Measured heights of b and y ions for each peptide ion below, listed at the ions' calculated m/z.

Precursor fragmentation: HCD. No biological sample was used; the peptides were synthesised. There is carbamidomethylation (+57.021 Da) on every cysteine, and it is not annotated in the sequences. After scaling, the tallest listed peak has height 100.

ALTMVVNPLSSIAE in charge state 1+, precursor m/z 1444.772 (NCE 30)
286.176	34	b(3)
417.217	43	b(4)
516.285	100	b(5)
615.353	50	b(6)
716.383	81	y(7)
729.396	31	b(7)
826.449	23	b(8)
830.425	16	y(8)

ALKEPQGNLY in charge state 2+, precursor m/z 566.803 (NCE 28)
182.081	96	y(1)
185.128	51	b(2)
295.165	57	y(2)
313.223	17	b(3)
334.192	4	b(6)++
362.703	3	b(7)++
409.208	2	y(3)
419.725	39	b(8)++
442.266	57	b(4)
466.230	9	y(4)
476.267	62	b(9)++
531.285	5	y(9)++
539.319	4	b(5)
594.288	5	y(5)
667.377	32	b(6)
691.341	53	y(6)
724.399	13	b(7)
820.384	23	y(7)
838.442	100	b(8)
948.479	96	y(8)
951.526	43	b(9)
1061.563	5	y(9)

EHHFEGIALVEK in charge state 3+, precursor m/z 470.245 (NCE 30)
147.113	38	y(1)
244.658	3	y(4)++
267.109	10	b(2)
276.155	34	y(2)
336.718	1	y(6)++
340.643	3	b(5)++
369.154	8	b(6)++
375.224	54	y(3)
404.168	31	b(3)
425.696	8	b(7)++
461.214	11	b(8)++
488.308	46	y(4)
551.236	7	b(4)
559.345	100	y(5)
571.814	3	y(10)++
640.343	2	y(11)++
672.429	3	y(6)
680.279	2	b(5)
729.451	25	y(7)
737.300	33	b(6)
850.384	9	b(7)
858.493	3	y(8)
921.421	12	b(8)
1034.505	2	b(9)

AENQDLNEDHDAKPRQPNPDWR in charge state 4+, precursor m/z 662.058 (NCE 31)
175.119	6	y(1)
201.087	41	b(2)
315.130	6	b(3)
361.198	100	y(2)
443.188	2	b(4)
539.606	10	y(13)+++
573.278	4	y(4)
577.948	6	y(14)+++
583.297	18	y(9)++
620.963	8	y(15)+++
653.637	2	b(17)+++
658.977	25	y(16)+++
682.863	18	y(11)++
696.672	25	y(17)+++
735.014	41	y(18)+++
740.376	10	y(12)++
777.700	10	y(19)+++
784.374	4	y(6)
808.906	16	y(13)++
815.715	31	y(20)+++
866.419	8	y(14)++
930.940	6	y(15)++
979.951	2	b(17)++
987.962	10	y(16)++
1044.504	10	y(17)++
1102.017	8	y(18)++

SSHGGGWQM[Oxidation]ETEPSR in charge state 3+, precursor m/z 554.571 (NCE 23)
175.119	5	y(1)
180.106	5	y(3)++
262.151	2	y(2)
295.151	6	y(5)++
312.130	5	b(3)
335.141	15	b(7)++
359.204	83	y(3)
359.672	1	y(6)++
369.152	2	b(4)
399.170	55	b(8)++
426.173	2	b(5)
433.190	37	y(7)++
472.688	67	b(9)++
483.195	6	b(6)
488.246	45	y(4)
497.219	20	y(8)++
537.209	49	b(10)++
587.733	22	b(11)++
589.294	100	y(5)
652.254	17	b(12)++
669.274	39	b(7)
718.337	78	y(6)
797.333	49	b(8)
865.372	56	y(7)
944.368	9	b(9)
1073.411	6	b(10)

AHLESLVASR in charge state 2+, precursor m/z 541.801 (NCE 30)
175.119	4	y(1)
209.103	96	b(2)
262.151	2	y(2)
322.187	27	b(3)
333.188	5	y(3)
432.257	6	y(4)
451.230	6	b(4)
506.283	39	y(9)++
538.262	2	b(5)
545.341	6	y(5)
632.373	25	y(6)
651.346	2	b(6)
750.414	2	b(7)
761.415	56	y(7)
874.499	100	y(8)

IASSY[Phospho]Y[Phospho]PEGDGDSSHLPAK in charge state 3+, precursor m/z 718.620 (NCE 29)
147.113	17	y(1)
185.128	56	b(2)
315.203	98	y(3)
428.287	13	y(4)
456.233	20	y(9)++
542.257	39	y(11)++
655.305	66	y(13)++
739.410	16	y(7)
776.819	16	y(14)++
845.252	18	b(6)
898.334	39	y(15)++
911.458	43	y(9)
941.850	16	y(16)++
985.366	100	y(17)++
1020.885	18	y(18)++
1083.506	20	y(11)
1309.602	70	y(13)

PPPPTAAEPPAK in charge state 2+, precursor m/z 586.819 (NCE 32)
147.113	8	y(1)
195.113	18	b(2)
218.150	1	y(2)
315.203	6	y(3)
412.255	50	y(4)
441.240	21	y(9)++
489.766	100	y(10)++
490.266	29	b(5)
538.293	74	y(11)++
541.298	2	y(5)
561.303	1	b(6)
612.335	3	y(6)
632.340	3	b(7)
683.372	5	y(7)
761.383	24	b(8)
784.420	7	y(8)
858.436	1	b(9)
881.473	23	y(9)
978.525	48	y(10)
1026.526	3	b(11)
1075.578	6	y(11)